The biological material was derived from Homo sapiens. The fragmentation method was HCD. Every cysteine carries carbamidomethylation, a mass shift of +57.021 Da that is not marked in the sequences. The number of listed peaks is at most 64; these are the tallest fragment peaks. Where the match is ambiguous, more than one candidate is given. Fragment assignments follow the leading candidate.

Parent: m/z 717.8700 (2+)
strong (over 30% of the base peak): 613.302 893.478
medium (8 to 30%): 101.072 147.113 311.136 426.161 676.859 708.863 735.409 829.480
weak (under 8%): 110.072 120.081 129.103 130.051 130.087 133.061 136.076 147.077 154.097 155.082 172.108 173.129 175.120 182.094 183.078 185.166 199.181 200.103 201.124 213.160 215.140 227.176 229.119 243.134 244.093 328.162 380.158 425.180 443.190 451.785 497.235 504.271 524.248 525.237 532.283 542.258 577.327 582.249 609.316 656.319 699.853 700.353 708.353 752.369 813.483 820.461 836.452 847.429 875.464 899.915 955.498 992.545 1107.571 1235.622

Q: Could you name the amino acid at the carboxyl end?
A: Lysine [K].

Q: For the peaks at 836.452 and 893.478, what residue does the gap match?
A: The gap equals 57.026 and corresponds to glycine (G), which has a residue mass of 57.021.

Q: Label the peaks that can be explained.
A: 147.113 y1 +K, 735.409 y7, 836.452 y8 +T, 893.478 y9 +G, 992.545 y10 +V, 1107.571 y11 +D, 1235.622 y12 +Q, 200.103 b2 +QA, 328.162 b3 +Q, 443.190 b4 +D, 542.258 b5 +V, 129.103 y1-18, 130.087 y1-17, 829.480 y9-64, 875.464 y9-18, 609.316 y12-18(2+), 182.094 b2-18, 183.078 b2-17, 311.136 b3-17, 425.180 b4-18, 426.161 b4-17, 524.248 b5-18, 582.249 b6-17, 101.072 a1, 172.108 a2, 708.863 prec-18(2+), 215.140 int. TL, 244.093 int. QD

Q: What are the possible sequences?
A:
* QAQDVGTGTLM[+15.9949]AVK (prob. 99%)

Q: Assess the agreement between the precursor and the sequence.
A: With a calculated m/z of 717.8665, the error comes to +4.9 ppm.

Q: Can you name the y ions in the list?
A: y1, y7, y8, y9, y10, y11 and y12.

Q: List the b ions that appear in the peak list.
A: b2, b3, b4 and b5.